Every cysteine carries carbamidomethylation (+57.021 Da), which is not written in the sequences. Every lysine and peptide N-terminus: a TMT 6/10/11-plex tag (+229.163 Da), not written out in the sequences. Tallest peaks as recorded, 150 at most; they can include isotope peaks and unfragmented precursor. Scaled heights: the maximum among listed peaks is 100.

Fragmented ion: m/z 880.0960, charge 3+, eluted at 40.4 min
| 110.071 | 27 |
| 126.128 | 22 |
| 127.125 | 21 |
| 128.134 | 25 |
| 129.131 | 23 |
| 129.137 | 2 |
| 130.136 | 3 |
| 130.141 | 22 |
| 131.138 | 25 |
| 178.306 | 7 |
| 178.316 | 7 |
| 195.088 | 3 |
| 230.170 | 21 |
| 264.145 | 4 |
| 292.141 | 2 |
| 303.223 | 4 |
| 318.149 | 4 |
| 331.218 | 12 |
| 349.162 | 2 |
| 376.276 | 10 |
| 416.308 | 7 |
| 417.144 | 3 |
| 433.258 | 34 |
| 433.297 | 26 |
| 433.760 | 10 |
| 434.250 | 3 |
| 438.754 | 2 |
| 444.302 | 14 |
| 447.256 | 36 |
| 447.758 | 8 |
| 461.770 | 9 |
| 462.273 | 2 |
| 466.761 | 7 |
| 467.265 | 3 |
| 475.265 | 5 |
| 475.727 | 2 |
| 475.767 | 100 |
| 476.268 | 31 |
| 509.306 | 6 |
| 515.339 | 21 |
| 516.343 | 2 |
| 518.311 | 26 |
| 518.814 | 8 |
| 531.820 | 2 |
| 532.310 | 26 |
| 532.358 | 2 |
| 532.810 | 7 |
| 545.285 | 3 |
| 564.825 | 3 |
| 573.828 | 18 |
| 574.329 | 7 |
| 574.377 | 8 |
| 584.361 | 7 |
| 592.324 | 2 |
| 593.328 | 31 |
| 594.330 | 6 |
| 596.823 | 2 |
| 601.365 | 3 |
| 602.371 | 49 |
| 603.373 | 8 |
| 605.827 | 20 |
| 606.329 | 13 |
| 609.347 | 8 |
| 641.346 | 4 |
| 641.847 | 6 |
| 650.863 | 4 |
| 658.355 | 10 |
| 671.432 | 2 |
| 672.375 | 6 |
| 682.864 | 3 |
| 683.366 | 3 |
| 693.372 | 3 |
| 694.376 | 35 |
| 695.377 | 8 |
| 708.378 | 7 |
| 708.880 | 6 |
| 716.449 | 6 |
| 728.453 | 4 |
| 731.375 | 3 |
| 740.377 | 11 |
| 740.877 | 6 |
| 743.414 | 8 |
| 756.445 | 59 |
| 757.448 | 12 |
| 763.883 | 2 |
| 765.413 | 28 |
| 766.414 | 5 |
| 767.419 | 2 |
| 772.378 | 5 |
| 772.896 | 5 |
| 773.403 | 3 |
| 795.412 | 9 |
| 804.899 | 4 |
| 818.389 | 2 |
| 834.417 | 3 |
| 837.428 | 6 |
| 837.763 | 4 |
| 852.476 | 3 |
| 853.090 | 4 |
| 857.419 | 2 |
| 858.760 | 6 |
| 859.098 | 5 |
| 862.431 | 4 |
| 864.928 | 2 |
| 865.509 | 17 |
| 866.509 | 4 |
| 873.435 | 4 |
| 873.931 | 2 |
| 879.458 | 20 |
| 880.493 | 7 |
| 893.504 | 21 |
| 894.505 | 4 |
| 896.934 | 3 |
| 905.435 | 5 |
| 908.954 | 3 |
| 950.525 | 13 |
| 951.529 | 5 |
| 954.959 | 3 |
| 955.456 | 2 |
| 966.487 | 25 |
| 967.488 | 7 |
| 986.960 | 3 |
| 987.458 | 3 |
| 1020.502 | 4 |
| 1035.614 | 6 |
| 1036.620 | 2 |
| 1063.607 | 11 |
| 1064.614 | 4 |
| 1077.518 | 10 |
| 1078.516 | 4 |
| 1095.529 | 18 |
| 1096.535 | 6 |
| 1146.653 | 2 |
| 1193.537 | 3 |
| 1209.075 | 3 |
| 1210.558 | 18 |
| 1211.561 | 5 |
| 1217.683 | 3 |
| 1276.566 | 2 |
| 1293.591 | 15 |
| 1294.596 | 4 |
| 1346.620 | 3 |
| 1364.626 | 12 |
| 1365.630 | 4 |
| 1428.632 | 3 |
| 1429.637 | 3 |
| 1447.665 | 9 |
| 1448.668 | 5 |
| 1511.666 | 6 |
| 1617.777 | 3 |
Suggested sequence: TIASPGHGIM(+15.99)AM(+15.99)DESNATCGK
Match probability: 0.99
Molecular formula: C102[13C]8H182N28[15N]2O38S3
Mass error: +2.2 ppm
Share of listed intensity explained: 74%
Backbone bonds with an ion: 18 of 20
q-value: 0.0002
Observed mass: 2637.266 Da
Residues whose order the peaks leave open: P5-G6, S15-N16
Peaks accounted for: 110.071 (imm H), 126.128 (reporter), 127.125 (reporter), 128.134 (reporter), 129.131 (reporter), 129.137 (reporter), 130.136 (reporter), 130.141 (reporter), 131.138 (reporter), 195.088 (GH internal), 230.170 (whole tag), 292.141 (PGH internal), 303.223 (a1), 318.149 (GIM(+15.99) internal), 331.218 (b1), 349.162 (PGHG internal), 376.276 (y1), 416.308 (a2), 433.297 (y2), 444.302 (b2), 447.256 (b7++), 447.758 (b7++ isotope), 466.761 (b8-H2O++), 467.265 (b8-H2O++ isotope), 475.767 (b8++), 476.268 (b8++ isotope), 515.339 (b3), 516.343 (b3 isotope), 532.310 (b9++), 532.810 (b9++ isotope), 574.377 (a4), 584.361 (b4-H2O), 593.328 (y3), 594.330 (y3 isotope), 596.823 (b10-H2O++), 602.371 (b4), 603.373 (b4 isotope), 605.827 (b10++), 606.329 (b10++ isotope), 641.346 (b11++), 641.847 (b11++ isotope), 694.376 (y4), 695.377 (y4 isotope), 728.453 (a6), 756.445 (b6), 757.448 (b6 isotope), 765.413 (y5), 766.414 (y5 isotope), 767.419 (y5 2nd isotope), 772.378 (b13++), 858.760 (prec-CH4SO+++), 859.098 (prec-CH4SO+++ isotope), 862.431 (y6-NH3), 865.509 (a7), 866.509 (a7 isotope), 893.504 (b7), 894.505 (b7 isotope), 950.525 (b8), 951.529 (b8 isotope), 966.487 (y7), 967.488 (y7 isotope), 1035.614 (a9), 1036.620 (a9 isotope), 1063.607 (b9), 1064.614 (b9 isotope), 1077.518 (y8-H2O), 1078.516 (y8-H2O isotope), 1095.529 (y8), 1096.535 (y8 isotope), 1146.653 (b10-CH4SO), 1193.537 (y9-NH3), 1210.558 (y9), 1211.561 (y9 isotope), 1217.683 (b11-CH4SO), 1293.591 (y10-CH4SO), 1294.596 (y10-CH4SO isotope), 1364.626 (y11-CH4SO), 1365.630 (y11-CH4SO isotope), 1428.632 (y11), 1429.637 (y11 isotope), 1511.666 (y12-CH4SO)

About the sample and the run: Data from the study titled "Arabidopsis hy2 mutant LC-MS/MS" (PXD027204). This sample is of Arabidopsis thaliana origin. Sample conditions: strain: Col-4; material: seedlings; genotype: wild type; medium: half-strength Murashige and Skoog, 1% sucrose, agar; fraction: 5. The proteins were cleaved with trypsin. Mass spectrometer: Orbitrap Fusion Lumos. Fragmentation method: HCD.